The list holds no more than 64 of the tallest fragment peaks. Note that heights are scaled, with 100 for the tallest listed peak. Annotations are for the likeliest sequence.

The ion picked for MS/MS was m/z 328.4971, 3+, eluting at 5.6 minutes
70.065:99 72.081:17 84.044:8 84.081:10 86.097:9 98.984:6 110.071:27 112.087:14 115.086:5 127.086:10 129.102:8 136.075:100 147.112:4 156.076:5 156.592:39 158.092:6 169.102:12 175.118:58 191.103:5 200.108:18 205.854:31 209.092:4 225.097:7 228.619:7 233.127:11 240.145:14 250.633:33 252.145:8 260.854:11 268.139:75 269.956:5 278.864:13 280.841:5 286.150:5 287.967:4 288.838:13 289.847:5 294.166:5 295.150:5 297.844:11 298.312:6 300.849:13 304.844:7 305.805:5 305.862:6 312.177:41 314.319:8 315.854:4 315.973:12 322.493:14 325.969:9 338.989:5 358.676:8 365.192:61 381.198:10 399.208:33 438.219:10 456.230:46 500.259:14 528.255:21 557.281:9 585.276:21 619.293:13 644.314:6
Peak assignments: imm. Y at 136.075, imm. P at 70.065, b2 at 268.139, b3 at 365.192, y1 at 175.118, y4 at 456.230, y2 at 312.177, y2 2+ at 156.592, y3 at 399.208, imm. H at 110.071, b5 at 585.276, b4 at 528.255, y3 2+ at 200.108, a2 at 240.145, precursor-H2O 3+ at 322.493, imm. R-NH3 at 112.087, a4 at 500.259, y5 at 619.293, y3-H2O at 381.198, y4-H2O at 438.219, a5 at 557.281, y6 2+ at 358.676, a1 at 84.044, int SH at 225.097, y4 2+ at 228.619, y1-NH3 at 158.092, y2-NH3 at 295.150, y2-H2O at 294.166, y3-H2O 2+ at 191.103
Sequence: [-17.0265]-QRPYGSHR, probability 99%
Calculated mass: 982.4733 Da
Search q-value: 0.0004
From protein: Desmoplakin (Dsp, E9Q557)
Protein positions: 1956-1963
Species: Mus musculus
Order not shown by the fragments: Q1-R2

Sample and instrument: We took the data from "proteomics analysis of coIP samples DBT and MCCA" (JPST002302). Species: Mus musculus. Recorded for this sample: genotype: wild type; treatment: anti-DBT antibody pull-down. Cleavage enzyme: trypsin. Instrument used: Q Exactive. Fragmentation used: HCD.